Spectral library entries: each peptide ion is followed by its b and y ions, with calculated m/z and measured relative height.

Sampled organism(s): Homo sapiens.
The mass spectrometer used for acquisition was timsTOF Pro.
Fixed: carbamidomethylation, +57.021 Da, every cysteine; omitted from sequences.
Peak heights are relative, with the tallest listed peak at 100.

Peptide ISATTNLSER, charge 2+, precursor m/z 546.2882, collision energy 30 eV
272.1605;41 "b3"
304.1616;43 "y2"
373.2082;15 "b4"
391.1936;59 "y3"
504.2776;33 "y4"
588.2988;31 "b6"
618.3206;68 "y5"
719.3682;44 "y6"
820.4159;54 "y7"
891.4531;38 "y8"
978.4850;100 "y9"

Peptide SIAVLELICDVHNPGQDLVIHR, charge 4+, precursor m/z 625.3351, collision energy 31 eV
272.1605;100 "b3"
371.2289;36 "b4"
524.3303;50 "y4"
613.3555;56 "b6"
692.8759;50 "y12²⁺"
732.8794;44 "b13²⁺"
752.4413;42 "y6"
830.4047;69 "y14²⁺"
880.4999;70 "y7"
886.9467;58 "y15²⁺"
943.4887;84 "y16²⁺"
1008.0100;41 "y17²⁺"
1034.5741;36 "y9"
1064.5520;51 "y18²⁺"
1114.5813;45 "b10"
1148.6171;17 "y10"
1285.6760;35 "y11"

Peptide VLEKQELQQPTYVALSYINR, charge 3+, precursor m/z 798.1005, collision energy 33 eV
289.1619;32 "y2"
402.2459;32 "y3"
484.7742;54 "b8²⁺"
548.8035;57 "b9²⁺"
549.8007;41 "y9²⁺"
565.3093;35 "y4"
597.3299;23 "b10²⁺"
598.3559;24 "b5"
647.8537;31 "b11²⁺"
648.8510;46 "y11²⁺"
652.3413;35 "y5"
712.8802;56 "y12²⁺"
727.3985;37 "b6"
729.3854;37 "b12²⁺"
765.4254;32 "y6"
778.9196;33 "b13²⁺"
814.4381;18 "b14²⁺"
833.4516;38 "y14²⁺"
836.4625;100 "y7"
840.4825;19 "b7"
935.5309;18 "y8"
968.5411;43 "b8"
1090.5709;31 "y18²⁺"
1096.5997;32 "b9"
1098.5942;24 "y9"
1199.6418;22 "y10"
1294.7002;21 "b11"
1296.6947;24 "y11"

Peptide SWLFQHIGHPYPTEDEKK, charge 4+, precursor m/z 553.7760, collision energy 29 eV
260.1423;40 "y4²⁺"
274.1186;100 "b2"
275.2078;31 "y2"
387.2027;49 "b3"
404.2504;37 "y3"
423.7138;45 "y7²⁺"
505.2455;49 "y8²⁺"
519.2773;53 "y4"
534.2711;52 "b4"
553.7719;92 "y9²⁺"
553.7802;41 "b9²⁺"
648.3199;27 "y5"
650.8121;41 "y11²⁺"
683.8382;28 "b11²⁺"
707.3541;51 "y12²⁺"
749.3676;29 "y6"
775.8835;70 "y13²⁺"
799.3886;29 "b6"
846.4203;53 "y7"
847.4097;5 "b14²⁺"
912.4727;25 "b7"
913.4470;47 "y15²⁺"
969.4445;41 "b16²⁺"
969.4941;35 "b8"
1009.4836;46 "y8"
1033.4919;24 "b17²⁺"
1106.5364;22 "y9"
1106.5530;46 "b9"

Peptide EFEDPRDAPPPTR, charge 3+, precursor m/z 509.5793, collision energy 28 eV
276.1666;27 "y2"
277.1183;6 "b2"
284.1661;43 "y5²⁺"
373.2194;19 "y3"
470.2722;64 "y4"
503.7751;100 "y9²⁺"
561.2885;23 "y10²⁺"
567.3250;67 "y5"
625.8098;26 "y11²⁺"
626.2856;16 "b11²⁺"
638.3621;2 "y6"
699.3441;18 "y12²⁺"
753.3890;12 "y7"
889.3687;12 "b7"
960.4058;2 "b8"